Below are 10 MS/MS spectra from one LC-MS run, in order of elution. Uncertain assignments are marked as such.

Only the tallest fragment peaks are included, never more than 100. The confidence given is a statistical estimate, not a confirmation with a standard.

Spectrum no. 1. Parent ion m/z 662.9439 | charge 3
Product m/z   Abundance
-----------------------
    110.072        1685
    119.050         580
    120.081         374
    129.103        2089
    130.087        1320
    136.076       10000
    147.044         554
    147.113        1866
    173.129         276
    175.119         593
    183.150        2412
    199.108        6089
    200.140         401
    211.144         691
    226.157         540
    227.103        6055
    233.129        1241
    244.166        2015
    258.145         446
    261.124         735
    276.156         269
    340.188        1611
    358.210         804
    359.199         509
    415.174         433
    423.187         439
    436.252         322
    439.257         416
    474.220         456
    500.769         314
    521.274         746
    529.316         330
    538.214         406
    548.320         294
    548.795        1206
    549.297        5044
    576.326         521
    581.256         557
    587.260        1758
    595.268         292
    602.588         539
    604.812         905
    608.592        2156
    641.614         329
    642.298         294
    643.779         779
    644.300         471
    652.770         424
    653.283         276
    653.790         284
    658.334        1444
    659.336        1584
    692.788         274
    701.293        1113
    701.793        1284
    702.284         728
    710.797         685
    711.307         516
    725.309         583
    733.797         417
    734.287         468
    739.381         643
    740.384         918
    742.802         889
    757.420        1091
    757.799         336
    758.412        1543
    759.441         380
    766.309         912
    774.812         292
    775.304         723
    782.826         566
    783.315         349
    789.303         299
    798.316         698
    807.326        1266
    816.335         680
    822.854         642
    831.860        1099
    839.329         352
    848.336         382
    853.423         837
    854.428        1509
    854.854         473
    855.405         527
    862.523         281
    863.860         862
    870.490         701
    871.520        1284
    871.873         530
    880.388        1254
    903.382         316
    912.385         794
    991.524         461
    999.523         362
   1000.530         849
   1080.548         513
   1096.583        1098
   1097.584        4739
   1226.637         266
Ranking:
* YPIEHGIVSNWDDM[Oxidation]EK, carrying a calcium ion in place of two protons (+37.947 Da) at an undetermined site (confidence 75%)
Annotated peaks:
ion	m/z
imm. Y	136.076
y15 3+	608.592
y1-H2O	129.103
y1	147.113
imm. H	110.072
y1-NH3	130.087
y15-CH4SO 2+	880.388
a2	233.129
y14-CH4SO 2+	831.860
y14 2+	863.860
y15 2+	912.385
b2	261.124
y13-H2O 2+	798.316
b12 2+	725.309
b13 2+	782.826
y14-H2O 2+	854.854
b8 2+	474.220
y2-H2O	258.145
y4	538.214
y6	839.329
precursor-CH4SO 3+	641.614
y15-H2O 2+	903.382
y2	276.156

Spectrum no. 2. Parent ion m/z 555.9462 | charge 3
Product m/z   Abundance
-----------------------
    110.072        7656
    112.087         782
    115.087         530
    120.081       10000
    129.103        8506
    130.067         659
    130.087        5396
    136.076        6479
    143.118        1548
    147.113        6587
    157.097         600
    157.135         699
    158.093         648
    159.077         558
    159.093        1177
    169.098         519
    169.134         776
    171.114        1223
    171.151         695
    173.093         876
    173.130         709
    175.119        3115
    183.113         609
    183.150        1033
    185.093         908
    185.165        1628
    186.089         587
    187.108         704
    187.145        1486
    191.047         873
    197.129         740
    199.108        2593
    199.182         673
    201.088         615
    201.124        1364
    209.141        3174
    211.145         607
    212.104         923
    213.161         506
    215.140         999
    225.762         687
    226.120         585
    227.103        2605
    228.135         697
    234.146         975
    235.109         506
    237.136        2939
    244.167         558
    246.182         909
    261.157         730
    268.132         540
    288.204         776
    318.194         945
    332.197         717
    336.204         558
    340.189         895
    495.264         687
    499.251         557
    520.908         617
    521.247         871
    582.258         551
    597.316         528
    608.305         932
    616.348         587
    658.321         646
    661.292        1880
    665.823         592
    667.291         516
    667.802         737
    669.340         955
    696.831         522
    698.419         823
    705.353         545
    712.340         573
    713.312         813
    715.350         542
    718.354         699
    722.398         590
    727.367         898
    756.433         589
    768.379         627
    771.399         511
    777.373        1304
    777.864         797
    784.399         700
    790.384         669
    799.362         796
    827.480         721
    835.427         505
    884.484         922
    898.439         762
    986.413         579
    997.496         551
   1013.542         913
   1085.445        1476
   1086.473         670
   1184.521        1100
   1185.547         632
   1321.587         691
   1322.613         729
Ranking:
* HVVFGEVVEGMDVVK plus a sodium ion in place of a proton (+21.982 Da), site not determined (confidence 90%)
Annotated peaks:
ion	m/z
imm. F	120.081
y1-H2O	129.103
imm. H	110.072
y1	147.113
y1-NH3	130.087
a2	209.141
b2	237.136
b12 2+	661.292
b6	669.340
b3-H2O	318.194
y2	246.182
y7	799.362
y8	898.439
y3 2+	173.130
b12	1321.587
y12 2+	665.823
b3	336.204
y9 2+	499.251
y9	997.496
y13 2+	715.350

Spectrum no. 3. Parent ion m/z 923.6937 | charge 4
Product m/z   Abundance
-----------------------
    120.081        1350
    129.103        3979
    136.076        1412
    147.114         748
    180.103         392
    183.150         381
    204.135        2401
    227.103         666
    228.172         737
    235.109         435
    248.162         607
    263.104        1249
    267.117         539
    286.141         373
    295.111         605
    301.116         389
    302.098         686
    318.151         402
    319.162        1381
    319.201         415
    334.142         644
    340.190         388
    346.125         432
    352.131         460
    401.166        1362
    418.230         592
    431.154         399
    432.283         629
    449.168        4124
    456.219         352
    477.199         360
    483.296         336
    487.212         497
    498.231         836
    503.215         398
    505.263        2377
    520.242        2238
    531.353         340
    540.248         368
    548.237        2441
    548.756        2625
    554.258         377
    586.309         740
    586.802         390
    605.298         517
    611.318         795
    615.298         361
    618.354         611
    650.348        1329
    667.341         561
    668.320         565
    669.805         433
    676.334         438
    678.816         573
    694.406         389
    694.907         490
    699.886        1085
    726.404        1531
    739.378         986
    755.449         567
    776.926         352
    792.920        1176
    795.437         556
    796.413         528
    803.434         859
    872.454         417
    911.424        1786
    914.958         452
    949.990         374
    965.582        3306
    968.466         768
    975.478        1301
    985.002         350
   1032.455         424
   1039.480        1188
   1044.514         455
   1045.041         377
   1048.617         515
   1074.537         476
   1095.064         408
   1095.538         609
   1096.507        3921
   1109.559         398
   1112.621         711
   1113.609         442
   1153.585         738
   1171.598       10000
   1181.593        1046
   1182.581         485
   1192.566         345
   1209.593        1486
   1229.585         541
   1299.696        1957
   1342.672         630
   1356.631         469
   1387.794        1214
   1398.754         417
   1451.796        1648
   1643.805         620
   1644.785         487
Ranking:
* RPEDIGAGDQGIM[Oxidation]FGYATDETPELM[Oxidation]PLSHVLATK (confidence 75%)
Annotated peaks:
ion	m/z
y1-H2O	129.103
b11	1096.507
y9	965.582
b11 2+	548.756
b10 2+	520.242
b9	911.424
y13	1451.796
y13 2+	726.404
b12	1209.593
imm. Y	136.076
imm. F	120.081
y13-CH4SO	1387.794
b10	1039.480
a12	1181.593
b7	739.378
b4	498.231
b5	611.318
y1	147.114
y10	1112.621
y4	432.283
y2	248.162
b13 2+	678.816
y7	755.449
b12 2+	605.298
y10-CH4SO	1048.617
y13-CH4SO 2+ iso1	694.907
b13	1356.631
internal M[Oxidation]FG	352.131
b13-H2O 2+	669.805
internal TDE	346.125
y3	319.201
y20 2+	1095.064
internal GIM[Oxidation]	318.151
internal GDQ	301.116
y13-CH4SO 2+	694.406
internal PEL	340.190
internal DIG	286.141
b11-NH3 2+	540.248
b9 2+	456.219
y14 2+	776.926
y18 2+	985.002
b12-NH3	1192.566
y5	531.353
y9 2+	483.296

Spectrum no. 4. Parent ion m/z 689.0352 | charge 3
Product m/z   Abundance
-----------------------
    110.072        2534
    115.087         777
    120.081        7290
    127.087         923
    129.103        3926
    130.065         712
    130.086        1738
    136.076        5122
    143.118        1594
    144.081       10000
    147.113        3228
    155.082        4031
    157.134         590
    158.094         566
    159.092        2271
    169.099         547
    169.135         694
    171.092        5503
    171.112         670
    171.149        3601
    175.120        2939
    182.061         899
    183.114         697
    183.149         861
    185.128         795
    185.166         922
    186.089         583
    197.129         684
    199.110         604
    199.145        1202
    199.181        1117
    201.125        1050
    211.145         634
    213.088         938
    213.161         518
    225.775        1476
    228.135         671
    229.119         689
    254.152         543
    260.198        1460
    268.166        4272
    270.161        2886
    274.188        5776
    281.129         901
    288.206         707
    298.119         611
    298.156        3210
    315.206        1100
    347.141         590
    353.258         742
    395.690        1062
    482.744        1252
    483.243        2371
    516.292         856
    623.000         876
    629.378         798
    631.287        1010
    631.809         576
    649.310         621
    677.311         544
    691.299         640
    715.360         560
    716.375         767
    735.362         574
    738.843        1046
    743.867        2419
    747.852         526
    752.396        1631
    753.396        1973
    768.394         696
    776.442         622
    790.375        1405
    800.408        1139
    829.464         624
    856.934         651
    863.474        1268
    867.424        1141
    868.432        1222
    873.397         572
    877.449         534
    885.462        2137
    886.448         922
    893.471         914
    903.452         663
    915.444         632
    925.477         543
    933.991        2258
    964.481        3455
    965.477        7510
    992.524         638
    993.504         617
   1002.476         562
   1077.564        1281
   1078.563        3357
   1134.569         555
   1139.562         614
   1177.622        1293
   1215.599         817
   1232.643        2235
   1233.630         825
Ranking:
* VVPGLIGGSADLASSNMTLLK and a sodium ion in place of a proton (+21.982 Da), position not fixed by the fragments (confidence 40%)
Annotated peaks:
ion	m/z
y1-H2O	129.103
a2	171.149
y1	147.113
y15 2+	743.867
y19 2+	933.991
y18 2+	885.462
y1-NH3	130.086
y2	260.198
b2	199.145
y16 2+	800.408
y14 2+	715.360
y19-NH3 2+	925.477

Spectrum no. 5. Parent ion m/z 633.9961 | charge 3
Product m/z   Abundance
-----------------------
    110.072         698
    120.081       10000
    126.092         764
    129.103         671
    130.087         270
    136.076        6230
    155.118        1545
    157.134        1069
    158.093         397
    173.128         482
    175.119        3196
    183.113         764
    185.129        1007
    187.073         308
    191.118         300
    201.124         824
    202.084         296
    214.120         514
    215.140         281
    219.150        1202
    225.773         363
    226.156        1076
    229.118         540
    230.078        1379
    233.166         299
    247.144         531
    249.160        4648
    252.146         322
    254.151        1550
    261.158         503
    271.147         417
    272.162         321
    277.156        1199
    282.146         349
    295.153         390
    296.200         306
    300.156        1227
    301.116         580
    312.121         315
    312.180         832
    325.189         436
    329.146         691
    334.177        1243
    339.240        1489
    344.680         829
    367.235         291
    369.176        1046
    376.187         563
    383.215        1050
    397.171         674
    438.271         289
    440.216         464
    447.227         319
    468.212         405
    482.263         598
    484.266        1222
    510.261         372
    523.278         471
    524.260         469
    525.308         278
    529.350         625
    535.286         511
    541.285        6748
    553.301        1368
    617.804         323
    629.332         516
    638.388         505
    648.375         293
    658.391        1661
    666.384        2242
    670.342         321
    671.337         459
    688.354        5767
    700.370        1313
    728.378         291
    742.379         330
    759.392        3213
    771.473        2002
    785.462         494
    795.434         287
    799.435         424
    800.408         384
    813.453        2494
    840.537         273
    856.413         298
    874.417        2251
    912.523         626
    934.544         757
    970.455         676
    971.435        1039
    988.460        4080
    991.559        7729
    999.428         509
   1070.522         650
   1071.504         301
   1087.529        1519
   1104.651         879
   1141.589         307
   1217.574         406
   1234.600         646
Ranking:
* LASLAD[Dehydrated]LFVNDAFGTAHR (confidence 75%)
* LAS[Dehydrated]LADLFVNDAFGTAHR (confidence 10%)
Annotated peaks, taking the likeliest candidate:
ion	m/z
imm. F	120.081
y5	541.285
y6	688.354
y9	988.460
y7	759.392
y1	175.119
b8	813.453
y8	874.417
b7	666.384
b3-H2O	254.151
y10	1087.529
internal ND	230.078
b6	553.301
y4	484.266
internal FV-CO	219.150
a2	157.134
y3	383.215
internal SLAD[Dehydrated]	369.176
y9-NH3	971.435
b2	185.129
y2	312.180
y6 2+	344.680
internal SL	201.124
internal SL-H2O	183.113
imm. H	110.072
internal VND	329.146
y9-H2O	970.455
y11	1234.600
b9	912.523
internal NDA	301.116
internal FV	247.144
internal VN	214.120
b6-H2O	535.286
a7	638.388
a8	785.462
internal SL-CO	173.128
y5-H2O	523.278
y5-NH3	524.260
y5 2+	271.147
y11-NH3	1217.574
y1-NH3	158.093
y2-NH3	295.153
internal LAD[Dehydrated]	282.146
y11 2+	617.804
y6-H2O	670.342
b3	272.162
internal DA	187.073
b11	1141.589
y8-H2O	856.413
internal ND-CO	202.084
b7-H2O	648.375
b4-H2O	367.235
b5-H2O	438.271
b8-H2O	795.434
a6	525.308

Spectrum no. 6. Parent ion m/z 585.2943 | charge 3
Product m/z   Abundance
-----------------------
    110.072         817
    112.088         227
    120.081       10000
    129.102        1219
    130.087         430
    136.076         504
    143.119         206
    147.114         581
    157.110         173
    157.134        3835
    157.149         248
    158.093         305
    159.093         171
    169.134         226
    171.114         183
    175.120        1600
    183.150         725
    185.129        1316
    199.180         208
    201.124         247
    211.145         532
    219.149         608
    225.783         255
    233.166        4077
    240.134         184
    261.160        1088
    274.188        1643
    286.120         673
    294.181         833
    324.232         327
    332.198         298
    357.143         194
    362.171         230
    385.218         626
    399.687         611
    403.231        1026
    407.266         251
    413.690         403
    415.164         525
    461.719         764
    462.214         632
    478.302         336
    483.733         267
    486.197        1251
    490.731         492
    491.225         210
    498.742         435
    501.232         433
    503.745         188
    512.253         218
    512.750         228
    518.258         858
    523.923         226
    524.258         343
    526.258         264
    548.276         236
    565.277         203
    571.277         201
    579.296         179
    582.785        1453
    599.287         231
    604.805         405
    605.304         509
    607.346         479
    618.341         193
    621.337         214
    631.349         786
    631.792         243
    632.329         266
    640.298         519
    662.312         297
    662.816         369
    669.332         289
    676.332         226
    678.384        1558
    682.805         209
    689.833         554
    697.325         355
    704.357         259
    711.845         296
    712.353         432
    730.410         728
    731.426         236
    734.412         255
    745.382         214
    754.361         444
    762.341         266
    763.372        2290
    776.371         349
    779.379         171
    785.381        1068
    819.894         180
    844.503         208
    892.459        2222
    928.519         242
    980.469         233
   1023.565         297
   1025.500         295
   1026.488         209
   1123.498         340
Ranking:
* AIFVDLEPTVIDEVR + a calcium ion in place of two protons (+37.947 Da) (site open) (confidence 55%)
* ALFVDLEPTVIDEVR with a calcium ion in place of two protons (+37.947 Da); the site is not settled (confidence 30%)
Annotated peaks, taking the likeliest candidate:
ion	m/z
imm. F	120.081
a2	157.134
y2	274.188
y1	175.120
b2	185.129
y13 2+	785.381
y3	403.231
y4	518.258
y5	631.349
y6	730.410
y3-H2O	385.218
y4-NH3	501.232
y12 2+ iso1	712.353
y11 2+ iso1	662.816
b6	697.325
y13-H2O 2+	776.371
y13 3+ iso1	524.258
y1-NH3	158.093
b3	332.198
y11 2+	662.312
y12 2+	711.845
a6	669.332
y8	928.519
imm. R-NH3	112.088
y13 3+	523.923
precursor-H2O 3+	579.296
y1-H2O	157.110

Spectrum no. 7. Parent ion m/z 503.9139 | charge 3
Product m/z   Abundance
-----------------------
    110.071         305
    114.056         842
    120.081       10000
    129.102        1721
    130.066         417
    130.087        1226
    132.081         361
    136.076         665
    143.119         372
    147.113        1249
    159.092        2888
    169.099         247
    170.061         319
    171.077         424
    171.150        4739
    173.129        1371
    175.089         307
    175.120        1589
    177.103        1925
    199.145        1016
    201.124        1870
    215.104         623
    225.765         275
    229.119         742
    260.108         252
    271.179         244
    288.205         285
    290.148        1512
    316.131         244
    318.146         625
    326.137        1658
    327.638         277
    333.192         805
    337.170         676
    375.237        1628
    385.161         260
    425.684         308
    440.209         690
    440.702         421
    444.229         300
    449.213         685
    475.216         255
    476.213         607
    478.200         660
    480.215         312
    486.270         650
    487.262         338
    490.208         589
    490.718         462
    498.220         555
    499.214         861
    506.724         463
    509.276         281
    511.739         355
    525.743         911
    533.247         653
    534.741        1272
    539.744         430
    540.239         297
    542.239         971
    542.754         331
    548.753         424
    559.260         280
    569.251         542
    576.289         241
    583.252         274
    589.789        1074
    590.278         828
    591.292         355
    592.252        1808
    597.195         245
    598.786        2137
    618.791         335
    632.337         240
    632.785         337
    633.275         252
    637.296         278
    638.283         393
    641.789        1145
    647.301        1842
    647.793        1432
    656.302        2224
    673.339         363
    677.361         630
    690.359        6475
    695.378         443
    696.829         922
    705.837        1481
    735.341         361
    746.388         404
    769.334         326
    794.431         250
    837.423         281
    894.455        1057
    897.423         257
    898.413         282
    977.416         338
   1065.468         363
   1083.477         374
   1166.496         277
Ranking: not identified

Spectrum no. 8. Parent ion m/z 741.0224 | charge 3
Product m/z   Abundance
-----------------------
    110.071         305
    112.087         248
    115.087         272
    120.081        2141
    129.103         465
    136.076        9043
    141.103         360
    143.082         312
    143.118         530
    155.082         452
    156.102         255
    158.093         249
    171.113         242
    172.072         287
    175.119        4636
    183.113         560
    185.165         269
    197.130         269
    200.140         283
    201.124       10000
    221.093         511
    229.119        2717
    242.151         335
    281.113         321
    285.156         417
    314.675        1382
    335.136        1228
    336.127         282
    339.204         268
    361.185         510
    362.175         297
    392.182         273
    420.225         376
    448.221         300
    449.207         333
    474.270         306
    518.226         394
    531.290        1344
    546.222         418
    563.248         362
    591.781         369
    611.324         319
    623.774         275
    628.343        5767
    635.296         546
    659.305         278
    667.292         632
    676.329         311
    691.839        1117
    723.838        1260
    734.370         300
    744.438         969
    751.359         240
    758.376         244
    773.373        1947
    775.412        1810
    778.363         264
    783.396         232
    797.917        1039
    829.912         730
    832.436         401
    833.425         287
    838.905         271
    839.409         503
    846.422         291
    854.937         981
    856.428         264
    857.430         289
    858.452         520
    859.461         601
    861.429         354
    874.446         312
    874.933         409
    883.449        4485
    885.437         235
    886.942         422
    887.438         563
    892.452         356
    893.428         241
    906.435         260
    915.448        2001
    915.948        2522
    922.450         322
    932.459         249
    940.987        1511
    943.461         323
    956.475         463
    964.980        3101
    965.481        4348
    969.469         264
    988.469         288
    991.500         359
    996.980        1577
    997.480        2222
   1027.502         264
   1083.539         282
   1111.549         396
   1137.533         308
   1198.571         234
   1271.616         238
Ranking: none found

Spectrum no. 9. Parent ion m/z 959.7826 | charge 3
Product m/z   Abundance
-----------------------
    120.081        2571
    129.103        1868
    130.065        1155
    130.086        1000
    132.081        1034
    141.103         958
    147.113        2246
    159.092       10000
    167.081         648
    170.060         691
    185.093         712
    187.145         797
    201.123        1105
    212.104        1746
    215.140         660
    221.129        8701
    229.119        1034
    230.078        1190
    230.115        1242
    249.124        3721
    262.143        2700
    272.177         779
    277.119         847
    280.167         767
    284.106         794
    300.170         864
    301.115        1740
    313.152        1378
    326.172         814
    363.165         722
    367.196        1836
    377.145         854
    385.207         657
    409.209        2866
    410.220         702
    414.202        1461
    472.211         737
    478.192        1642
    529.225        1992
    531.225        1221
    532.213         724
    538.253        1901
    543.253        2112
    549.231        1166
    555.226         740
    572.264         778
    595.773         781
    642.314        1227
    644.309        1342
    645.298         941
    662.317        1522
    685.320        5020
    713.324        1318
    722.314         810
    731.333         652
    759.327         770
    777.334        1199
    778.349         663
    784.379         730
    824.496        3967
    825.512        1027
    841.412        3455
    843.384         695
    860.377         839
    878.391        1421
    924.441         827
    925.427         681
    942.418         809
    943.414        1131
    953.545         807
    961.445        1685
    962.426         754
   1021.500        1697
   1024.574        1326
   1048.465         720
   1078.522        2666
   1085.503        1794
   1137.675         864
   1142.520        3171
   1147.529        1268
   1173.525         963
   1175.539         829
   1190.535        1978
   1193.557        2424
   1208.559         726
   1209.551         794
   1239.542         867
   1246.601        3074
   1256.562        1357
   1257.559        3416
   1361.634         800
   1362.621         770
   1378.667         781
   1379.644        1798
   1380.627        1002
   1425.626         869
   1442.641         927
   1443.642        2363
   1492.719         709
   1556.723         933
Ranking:
* TFNDALDTTQTIIWN[Deamidated]GPM[Oxidation]GVFEFDK (confidence 75%)
* TFNDALDTTQTIIWNGPM[Oxidation]GVFEFDK picked at isotope +1 (confidence 10%)
Annotated peaks, taking the likeliest candidate:
ion	m/z
imm. W	159.092
a2	221.129
y5	685.320
b2	249.124
y7	841.412
y11	1257.559
y10	1142.520
y3	409.209
y2	262.143
y10-CH4SO	1078.522
imm. F	120.081
y11-CH4SO	1193.557
y12	1443.642
y1	147.113
y9 2+	543.253
b11-H2O	1190.535
y4	538.253
y1-H2O	129.103
y24-H2O 2+	1379.644
y9	1085.503
internal TQ-H2O	212.104
internal NDA	301.115
y9-CH4SO	1021.500
b4	478.192
b6	662.317
internal NDAL	414.202
b8	878.391
b6-H2O	644.309
y12-H2O 2+	713.324
internal TQ	230.115
b5-H2O	531.225
b7	777.334
internal ND	230.078
b5	549.231
internal LD-CO	201.123
internal LD	229.119
y1-NH3	130.086
b6-NH3	645.298
y13	1556.723
y12-H2O	1425.626
y11-H2O	1239.542
internal IW	300.170
internal FND	377.145
internal FE	277.119
b8-H2O	860.377
y12 2+	722.314
internal TI-CO	187.145
internal IW-CO	272.177
b7-H2O	759.327
b9-NH3	962.426
y6	784.379
b11	1208.559
b5-NH3	532.213
b3	363.165
y13-CH4SO	1492.719
internal TI	215.140

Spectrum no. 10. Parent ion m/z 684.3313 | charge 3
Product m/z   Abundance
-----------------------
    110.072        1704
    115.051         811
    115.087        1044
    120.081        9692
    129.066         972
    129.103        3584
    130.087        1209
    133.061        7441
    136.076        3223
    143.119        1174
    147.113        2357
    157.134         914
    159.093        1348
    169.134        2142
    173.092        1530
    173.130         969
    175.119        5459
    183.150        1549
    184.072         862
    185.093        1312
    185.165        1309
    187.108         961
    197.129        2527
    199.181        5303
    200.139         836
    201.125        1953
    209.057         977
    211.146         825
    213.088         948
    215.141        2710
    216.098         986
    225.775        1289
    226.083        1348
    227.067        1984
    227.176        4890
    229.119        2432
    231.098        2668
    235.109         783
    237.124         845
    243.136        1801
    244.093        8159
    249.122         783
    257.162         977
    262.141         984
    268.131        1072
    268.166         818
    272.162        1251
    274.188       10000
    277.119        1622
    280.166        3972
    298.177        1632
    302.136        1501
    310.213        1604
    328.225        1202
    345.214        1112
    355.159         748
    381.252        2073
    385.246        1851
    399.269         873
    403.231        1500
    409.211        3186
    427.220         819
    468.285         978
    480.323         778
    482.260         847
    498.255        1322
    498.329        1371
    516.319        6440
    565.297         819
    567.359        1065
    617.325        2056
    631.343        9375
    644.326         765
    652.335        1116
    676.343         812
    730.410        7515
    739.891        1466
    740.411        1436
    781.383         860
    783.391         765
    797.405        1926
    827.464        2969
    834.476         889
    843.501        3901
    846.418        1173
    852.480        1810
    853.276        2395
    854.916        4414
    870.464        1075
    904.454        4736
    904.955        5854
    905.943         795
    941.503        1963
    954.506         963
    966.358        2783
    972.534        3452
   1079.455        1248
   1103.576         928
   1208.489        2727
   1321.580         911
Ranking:
* DQVDDEELLELVDLEVR and a sodium ion in place of a proton (+21.982 Da), position not fixed by the fragments (confidence 90%)
Annotated peaks:
ion	m/z
y2	274.188
y5	631.343
b2	244.093
y6	730.410
y4	516.319
y15 2+ iso1	904.955
y1	175.119
y15 2+	904.454
y14 2+	854.916
y7	843.501
y8	972.534
b10	1208.489
b7	853.276
b2-NH3	227.067
y13 2+	797.405
y3	403.231
y12 2+	739.891
b2-H2O	226.083
b9	1079.455
a2	216.098
y2-NH3	257.162
b11	1321.580

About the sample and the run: The sample derives from Triticum aestivum. Protoplasts harvested 16 h after transfection, lysed, immunoprecipitated on beads, glycine elution; SDS lysis, overnight trypsin digestion, C18 desalting; nanoLC (Easy nLC) Q Exactive LC-MS/MS, data-dependent acquisition. Cleaved with trypsin. These are HCD spectra.